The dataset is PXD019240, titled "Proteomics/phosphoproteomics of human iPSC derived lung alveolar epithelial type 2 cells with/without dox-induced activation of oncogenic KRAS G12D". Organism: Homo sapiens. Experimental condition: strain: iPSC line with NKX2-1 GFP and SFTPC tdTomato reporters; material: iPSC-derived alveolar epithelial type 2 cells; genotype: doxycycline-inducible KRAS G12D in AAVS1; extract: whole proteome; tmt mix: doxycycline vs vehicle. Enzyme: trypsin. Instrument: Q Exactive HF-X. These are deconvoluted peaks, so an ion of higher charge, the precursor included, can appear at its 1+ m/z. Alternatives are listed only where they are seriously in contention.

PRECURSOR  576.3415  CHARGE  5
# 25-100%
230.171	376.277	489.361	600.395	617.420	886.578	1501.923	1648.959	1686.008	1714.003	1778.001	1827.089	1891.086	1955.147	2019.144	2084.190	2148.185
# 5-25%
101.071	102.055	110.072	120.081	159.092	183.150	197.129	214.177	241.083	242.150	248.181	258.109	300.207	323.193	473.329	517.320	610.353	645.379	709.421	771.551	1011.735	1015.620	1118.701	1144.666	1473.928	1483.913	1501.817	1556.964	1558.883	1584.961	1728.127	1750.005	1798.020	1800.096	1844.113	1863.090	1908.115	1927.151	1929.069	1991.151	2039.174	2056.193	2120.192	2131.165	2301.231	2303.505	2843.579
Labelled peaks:
- y1+ +K[TMT6plex], 376.277
- y2+ +L, 489.361
- y3+ +Q, 617.420
- b3+ +[TMT6plex]-ALK[TMT6plex], 771.551
- b4+ +D, 886.578
- b5+ +E, 1015.620
- b6+ +E, 1144.666
- b7+ +K[TMT6plex], 1501.923
- b8+ +M[Oxidation], 1648.959
- b9+ +E, 1778.001
- b10+ +L, 1891.086
- b11+ +Q, 2019.144
- b12+ +E, 2148.185
- y3-NH3+, 600.395
- b7-H2O+, 1483.913
- b8-CH4SO+, 1584.961
- b9-CH4SO+, 1714.003
- b10-CH4SO+, 1827.089
- b11-CH4SO+, 1955.147
- b12-CH4SO+, 2084.190
- b12-NH3+, 2131.165
- a7+, 1473.928
- a9+, 1750.005
- a10+, 1863.090
- a11+, 1991.151
- a12+, 2120.192
- int LQ, 242.150
- int QE, 258.109
- imm Q, 101.071
- imm E, 102.055
- cleaved tag, 230.171
Proposed peptide: [TMT6plex]-ALK[TMT6plex]DEEK[TMT6plex]M[Oxidation]ELQEIQLK[TMT6plex]
ID confidence: 99%
Runners-up: nothing close
Mods: a TMT 6/10/11-plex tag on the N-terminus, a TMT 6/10/11-plex tag on K3, a TMT 6/10/11-plex tag on K7, oxidation on M8 and a TMT 6/10/11-plex tag on K16 | Molecular formula: C116[13C]16H225N25[15N]4O38S | Calculated mass: 2876.6704 Da | Precursor mass error: +0.2 ppm | Explained intensity: 75% | Bond coverage: 13 of 15 | Source protein: Tropomyosin alpha-3 chain (TPM3, P06753) | Position in protein: 135-150 | Order not shown by the fragments: A1-K3